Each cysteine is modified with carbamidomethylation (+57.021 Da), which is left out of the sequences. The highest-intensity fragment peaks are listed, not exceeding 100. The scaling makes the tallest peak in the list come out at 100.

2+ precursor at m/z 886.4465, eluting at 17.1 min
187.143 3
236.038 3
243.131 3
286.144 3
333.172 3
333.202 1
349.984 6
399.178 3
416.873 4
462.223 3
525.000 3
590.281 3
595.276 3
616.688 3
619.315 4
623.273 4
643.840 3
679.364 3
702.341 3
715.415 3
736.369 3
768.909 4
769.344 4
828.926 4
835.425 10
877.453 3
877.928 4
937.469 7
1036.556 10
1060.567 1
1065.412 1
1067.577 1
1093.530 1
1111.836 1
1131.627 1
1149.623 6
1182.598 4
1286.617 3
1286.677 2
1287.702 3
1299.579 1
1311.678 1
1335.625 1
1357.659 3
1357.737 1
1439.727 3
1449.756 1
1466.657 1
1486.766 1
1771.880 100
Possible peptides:
* DVAEAHLVAFEKEDAK - 0.99
Mods: none
Formula: C78H122N20O27
Monoisotopic mass: 1770.8788 Da
Mass error: -0.2 ppm
Precursor neutral mass: 1770.878 Da
Residues the ladder does not order: V2-A3, A9-E11, D14-K16
Fragment ions: y9 1036.556, b8 835.425, y8 937.469, y10 1149.623, precursor-NH3^2 877.928, b6 623.273, y15^2 828.926, b11 1182.598, b7 736.369, b3 286.144, y3 333.172, y4 462.223, y11^2 643.840, y12^2 679.364, y6-NH3 702.341, precursor-H2O^2 877.453, b13 1439.727, y11 1286.677, y12 1357.737, y13 1486.766, y10-H2O 1131.627

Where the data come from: The sample: organism: Schwanniomyces etchellsii; strain: CECT 11406; material: yeast cells. Proteolysis was carried out with trypsin. Spectra were acquired on TripleTOF 6600+.